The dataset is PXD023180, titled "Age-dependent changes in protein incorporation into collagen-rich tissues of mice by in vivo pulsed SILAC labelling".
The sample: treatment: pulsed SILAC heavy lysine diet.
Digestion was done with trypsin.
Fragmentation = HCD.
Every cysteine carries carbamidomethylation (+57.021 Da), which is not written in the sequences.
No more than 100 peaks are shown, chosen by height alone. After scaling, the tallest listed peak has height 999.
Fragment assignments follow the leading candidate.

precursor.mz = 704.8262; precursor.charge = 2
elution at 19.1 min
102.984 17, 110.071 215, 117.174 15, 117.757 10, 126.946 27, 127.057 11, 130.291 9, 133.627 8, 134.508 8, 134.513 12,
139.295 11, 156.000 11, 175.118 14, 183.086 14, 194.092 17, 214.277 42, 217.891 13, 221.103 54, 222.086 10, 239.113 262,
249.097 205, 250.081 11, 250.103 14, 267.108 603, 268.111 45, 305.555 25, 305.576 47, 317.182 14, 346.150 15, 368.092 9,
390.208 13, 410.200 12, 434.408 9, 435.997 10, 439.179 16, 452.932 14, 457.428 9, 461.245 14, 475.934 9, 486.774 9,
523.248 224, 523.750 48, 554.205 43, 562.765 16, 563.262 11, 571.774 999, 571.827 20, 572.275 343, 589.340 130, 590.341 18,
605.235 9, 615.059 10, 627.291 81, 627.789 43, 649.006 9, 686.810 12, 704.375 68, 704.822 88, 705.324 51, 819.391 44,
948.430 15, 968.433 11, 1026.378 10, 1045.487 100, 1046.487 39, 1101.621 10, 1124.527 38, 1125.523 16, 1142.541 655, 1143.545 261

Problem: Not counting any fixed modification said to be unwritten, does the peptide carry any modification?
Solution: The answer is no.

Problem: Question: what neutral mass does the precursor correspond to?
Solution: 1407.638 Da, found by subtracting 1.00728 from the m/z and multiplying the difference by 2.

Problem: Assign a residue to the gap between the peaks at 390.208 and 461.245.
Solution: A gap of 71.037 fits alanine (A), residue mass 71.037.

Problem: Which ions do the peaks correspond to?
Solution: y1 +R = 175.118, y3 +SQ = 390.208, y4 +A = 461.245, y5 +K = 589.340, y7 +DD = 819.391, y7^2+ = 410.200, y8 +E = 948.430, y9 +P = 1045.487, y9^2+ = 523.248, y10 +P = 1142.541, y10^2+ = 571.774, b2 +HE = 267.108, y10-H2O = 1124.527, y10-H2O^2+ = 562.765, y11-H2O^2+ = 627.291, b2-H2O = 249.097, b3-H2O = 346.150, a2 = 239.113, precursor^2+ = 704.822, int(PPED) = 439.179, int(PPEDD) = 554.205, immonium H = 110.071, b2-H2O M+1 = 250.103, b2 M+1 = 268.111, y9^2+ M+1 = 523.750, y10-H2O^2+ M+1 = 563.262, y10^2+ M+1 = 572.275, y5 M+1 = 590.341, y11-H2O^2+ M+1 = 627.789, precursor^2+ M+1 = 705.324, y9 M+1 = 1046.487, y10-H2O M+1 = 1125.523, y10 M+1 = 1143.545

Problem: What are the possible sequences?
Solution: HEPPEDDKASQR (very high, 99%)

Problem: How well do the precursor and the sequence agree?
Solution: The calculated value is m/z 704.8262, and the resulting error is 0.0 ppm.

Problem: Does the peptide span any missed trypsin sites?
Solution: Total missed: 1 (after K8).

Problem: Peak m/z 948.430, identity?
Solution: m/z 948.430 is labelled y8, which refers to the last 8 residues (EDDKASQR), charge 1+.